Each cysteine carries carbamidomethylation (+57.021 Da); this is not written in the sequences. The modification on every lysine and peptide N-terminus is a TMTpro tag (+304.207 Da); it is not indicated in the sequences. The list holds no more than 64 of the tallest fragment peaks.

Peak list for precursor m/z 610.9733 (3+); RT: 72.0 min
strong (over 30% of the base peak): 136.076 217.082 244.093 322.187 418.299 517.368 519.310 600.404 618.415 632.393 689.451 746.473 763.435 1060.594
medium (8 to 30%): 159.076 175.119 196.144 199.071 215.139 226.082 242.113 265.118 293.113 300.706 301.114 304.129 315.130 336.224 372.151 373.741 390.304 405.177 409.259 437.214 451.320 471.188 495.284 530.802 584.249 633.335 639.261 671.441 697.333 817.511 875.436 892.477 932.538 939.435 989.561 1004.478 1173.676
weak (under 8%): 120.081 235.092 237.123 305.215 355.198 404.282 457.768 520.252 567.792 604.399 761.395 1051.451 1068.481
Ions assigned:
175.12 → y1
322.19 → y2
437.21 → y3
584.25 → y4
697.33 → y5
939.44 → y7
1068.48 → y8
404.28 → b1
519.31 → b2
632.39 → b3
763.44 → b4
892.48 → b5
520.25 → y4-CH4SO
633.34 → y5-CH4SO
761.40 → y6-CH4SO
875.44 → y7-CH4SO
1004.48 → y8-CH4SO
1051.45 → y8-NH3
604.40 → a3
372.15 → int(ENQ)
120.08 → imm(F)
305.22 → intact tag
Rank 1: VDIMENQIM[Oxidation]DFR
ID confidence: 99%
Modified residues: oxidation on M9; Calculated mass: 1829.8976 Da; Mass error: +0.2 ppm; Intensity explained: 32%; Protein: Glutathione S-transferase Mu 5 (Gstm5, P48774); Residues: 100-111; Stretches of unproven order: N6-Q7

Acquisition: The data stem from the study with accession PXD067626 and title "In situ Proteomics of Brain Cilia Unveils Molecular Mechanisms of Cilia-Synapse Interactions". Biological source: Mus musculus. Digestion enzyme: trypsin. Fragmentation was done with HCD.